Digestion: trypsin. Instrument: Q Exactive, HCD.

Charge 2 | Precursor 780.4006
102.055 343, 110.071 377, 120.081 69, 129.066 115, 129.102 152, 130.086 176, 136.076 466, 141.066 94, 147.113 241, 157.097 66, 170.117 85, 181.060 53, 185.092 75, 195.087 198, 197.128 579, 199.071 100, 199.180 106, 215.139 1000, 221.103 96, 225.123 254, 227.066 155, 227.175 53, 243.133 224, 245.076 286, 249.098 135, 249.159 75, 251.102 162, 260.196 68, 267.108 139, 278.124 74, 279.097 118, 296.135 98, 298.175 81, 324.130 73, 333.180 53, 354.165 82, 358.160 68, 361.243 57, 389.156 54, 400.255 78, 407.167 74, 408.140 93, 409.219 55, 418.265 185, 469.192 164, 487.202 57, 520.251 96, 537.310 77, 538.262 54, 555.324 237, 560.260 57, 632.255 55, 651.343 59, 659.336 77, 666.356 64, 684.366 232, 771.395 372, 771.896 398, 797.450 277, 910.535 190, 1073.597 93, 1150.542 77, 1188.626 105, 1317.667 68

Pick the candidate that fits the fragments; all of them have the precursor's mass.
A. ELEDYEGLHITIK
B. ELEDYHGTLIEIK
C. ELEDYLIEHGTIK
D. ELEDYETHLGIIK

Choice C (ELEDYLIEHGTIK).

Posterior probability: 0.99
Interpreted peaks:
| m/z | ion |
|---|---|
| 147.113 | y1 |
| 260.196 | y2 |
| 361.243 | y3 |
| 418.265 | y4 |
| 555.324 | y5 |
| 684.366 | y6 |
| 797.450 | y7 |
| 910.535 | y8 |
| 1073.597 | y9 |
| 1188.626 | y10 |
| 1317.667 | y11 |
| 659.336 | y11++ |
| 243.133 | b2 |
| 487.202 | b4 |
| 129.102 | y1-H2O |
| 130.086 | y1-NH3 |
| 400.255 | y4-H2O |
| 666.356 | y6-H2O |
| 225.123 | b2-H2O |
| 354.165 | b3-H2O |
| 469.192 | b4-H2O |
| 632.255 | b5-H2O |
| 102.055 | a1 |
| 215.139 | a2 |
| 771.395 | parent-H2O++ |
| 195.087 | internal HG |
| 199.180 | internal LI-CO |
| 227.066 | internal ED-H2O |
| 227.175 | internal LI |
| 245.076 | internal ED |
| 249.098 | internal EH-H2O |
| 251.102 | internal DY-CO |
| 267.108 | internal EH |
| 278.124 | internal HGT-H2O |
| 279.097 | internal DY |
| 296.135 | internal HGT |
| 324.130 | internal EHG |
| 358.160 | internal LED |
| 408.140 | internal EDY |
| 409.219 | internal HGTI |
| 110.071 | imm H |
| 136.076 | imm Y |
| 771.896 | parent-H2O++ isotope |